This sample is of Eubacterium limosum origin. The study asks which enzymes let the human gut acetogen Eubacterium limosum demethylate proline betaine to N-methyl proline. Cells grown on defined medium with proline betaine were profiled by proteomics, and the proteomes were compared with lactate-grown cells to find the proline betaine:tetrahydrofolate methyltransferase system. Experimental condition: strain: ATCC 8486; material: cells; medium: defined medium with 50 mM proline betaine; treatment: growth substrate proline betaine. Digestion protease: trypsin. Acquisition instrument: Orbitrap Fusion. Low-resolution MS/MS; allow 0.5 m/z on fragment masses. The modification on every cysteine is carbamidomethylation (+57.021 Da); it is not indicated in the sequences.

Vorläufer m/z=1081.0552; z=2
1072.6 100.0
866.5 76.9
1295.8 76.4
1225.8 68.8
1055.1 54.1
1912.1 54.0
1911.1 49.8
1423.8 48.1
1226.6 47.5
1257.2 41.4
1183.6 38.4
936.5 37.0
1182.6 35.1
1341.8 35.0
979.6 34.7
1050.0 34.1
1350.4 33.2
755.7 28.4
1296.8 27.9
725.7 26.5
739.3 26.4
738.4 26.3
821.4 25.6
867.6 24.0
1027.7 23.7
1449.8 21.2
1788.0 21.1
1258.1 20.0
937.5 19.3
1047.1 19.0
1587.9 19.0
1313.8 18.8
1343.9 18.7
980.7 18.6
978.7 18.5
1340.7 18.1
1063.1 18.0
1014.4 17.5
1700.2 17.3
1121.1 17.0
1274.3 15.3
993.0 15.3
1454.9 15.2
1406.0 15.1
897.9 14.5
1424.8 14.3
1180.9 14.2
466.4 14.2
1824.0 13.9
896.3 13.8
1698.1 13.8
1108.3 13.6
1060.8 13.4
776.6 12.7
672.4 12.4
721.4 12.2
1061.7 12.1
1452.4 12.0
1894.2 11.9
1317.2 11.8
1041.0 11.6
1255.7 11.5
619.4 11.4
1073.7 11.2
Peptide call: HISGAGGQLDFVLGAYLSNGGK
Probability correct: 90%
Mods: none | Molecular formula: C96H149N27O30 | Theoretical neutral mass: 2160.0964 Da | Mass error: -0.2 ppm | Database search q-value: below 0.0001 | Observed mass: 2160.096 Da | Residues the ladder does not order: H1-I2, G4-A5, G6-L9, F11-V12, G14-A15, Y16-K22
Peak annotations: 466.4: b(5), 721.4: y(7)-NH3, 738.4: y(7), 821.4: b(9), 866.5: y(9), 867.6: y(9) isotope, 936.5: b(10), 937.5: b(10) isotope, 979.6: y(10), 980.7: y(10) isotope, 1182.6: b(12), 1225.8: y(12), 1226.6: y(12) isotope, 1295.8: b(13), 1296.8: b(13) isotope, 1340.7: y(13), 1423.8: b(15), 1424.8: b(15) isotope, 1824.0: y(19), 1911.1: y(20), 1912.1: y(20) isotope